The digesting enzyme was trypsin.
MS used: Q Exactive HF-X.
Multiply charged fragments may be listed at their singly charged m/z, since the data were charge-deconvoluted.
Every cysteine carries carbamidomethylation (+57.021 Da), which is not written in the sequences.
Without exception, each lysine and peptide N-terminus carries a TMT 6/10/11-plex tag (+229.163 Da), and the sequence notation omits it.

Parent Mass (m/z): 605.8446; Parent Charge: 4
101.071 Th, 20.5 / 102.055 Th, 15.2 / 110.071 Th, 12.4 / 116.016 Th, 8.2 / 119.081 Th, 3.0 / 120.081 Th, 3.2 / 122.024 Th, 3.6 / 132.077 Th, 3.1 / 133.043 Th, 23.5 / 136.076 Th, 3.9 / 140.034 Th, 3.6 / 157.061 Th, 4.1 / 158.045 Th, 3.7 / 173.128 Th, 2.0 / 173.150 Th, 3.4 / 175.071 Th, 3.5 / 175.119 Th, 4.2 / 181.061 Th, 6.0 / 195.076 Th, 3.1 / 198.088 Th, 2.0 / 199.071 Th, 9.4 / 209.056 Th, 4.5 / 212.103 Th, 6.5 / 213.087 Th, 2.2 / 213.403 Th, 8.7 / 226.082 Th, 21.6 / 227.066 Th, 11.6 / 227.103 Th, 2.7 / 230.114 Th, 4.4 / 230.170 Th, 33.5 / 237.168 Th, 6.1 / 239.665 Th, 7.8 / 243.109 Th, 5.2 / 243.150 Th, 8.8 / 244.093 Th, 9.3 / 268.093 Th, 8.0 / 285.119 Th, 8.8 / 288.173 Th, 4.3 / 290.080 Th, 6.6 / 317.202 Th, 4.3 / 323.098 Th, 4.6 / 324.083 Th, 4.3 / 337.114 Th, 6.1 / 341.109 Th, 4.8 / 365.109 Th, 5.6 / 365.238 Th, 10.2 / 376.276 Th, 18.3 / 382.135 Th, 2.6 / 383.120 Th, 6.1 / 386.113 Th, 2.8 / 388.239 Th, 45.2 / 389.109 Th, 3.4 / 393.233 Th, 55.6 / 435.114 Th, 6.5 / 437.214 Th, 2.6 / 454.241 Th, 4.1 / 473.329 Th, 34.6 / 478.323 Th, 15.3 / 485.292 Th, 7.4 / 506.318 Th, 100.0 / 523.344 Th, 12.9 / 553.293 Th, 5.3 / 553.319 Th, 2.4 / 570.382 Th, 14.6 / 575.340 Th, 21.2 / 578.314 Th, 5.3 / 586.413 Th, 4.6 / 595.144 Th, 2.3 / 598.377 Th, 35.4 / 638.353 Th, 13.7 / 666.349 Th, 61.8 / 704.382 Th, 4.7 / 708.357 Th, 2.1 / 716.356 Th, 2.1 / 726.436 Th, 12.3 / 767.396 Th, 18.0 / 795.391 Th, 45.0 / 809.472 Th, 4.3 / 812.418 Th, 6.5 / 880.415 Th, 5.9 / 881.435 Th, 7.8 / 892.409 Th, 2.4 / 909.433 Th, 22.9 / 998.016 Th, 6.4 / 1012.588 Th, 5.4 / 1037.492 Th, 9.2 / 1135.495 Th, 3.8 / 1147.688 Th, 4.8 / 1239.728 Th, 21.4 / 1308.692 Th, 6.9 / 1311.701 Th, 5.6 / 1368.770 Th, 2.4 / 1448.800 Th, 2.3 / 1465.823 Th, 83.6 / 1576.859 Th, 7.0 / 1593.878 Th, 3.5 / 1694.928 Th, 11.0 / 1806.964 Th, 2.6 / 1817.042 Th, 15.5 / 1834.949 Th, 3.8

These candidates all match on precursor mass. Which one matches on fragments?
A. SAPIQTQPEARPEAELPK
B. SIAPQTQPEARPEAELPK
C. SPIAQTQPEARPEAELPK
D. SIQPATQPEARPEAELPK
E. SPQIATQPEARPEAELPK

Result: A, SAPIQTQPEARPEAELPK. Looking at matched b and y ions, we get 16 for A, 14 for B, 14 for C, 13 for D and 13 for E.

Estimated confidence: confident, 99%
Assigned peaks: 1465.823 = y11, 388.239 = b2, 598.377 = b4, 473.329 = y2, 230.170 = intact tag, 1239.728 = y9, 101.071 = imm Q, 376.276 = y1, 102.055 = imm E, 570.382 = a4, 726.436 = b5, 1694.928 = y13, 485.292 = b3, 1576.859 = y12-NH3, 237.168 = y2^2, 1012.588 = y7, 586.413 = y3, 809.472 = b6-H2O, 317.202 = b1, 454.241 = int. PEAR, 1834.949 = b15, 1593.878 = y12, 1806.964 = a15, 1368.770 = y10, 1448.800 = y11-NH3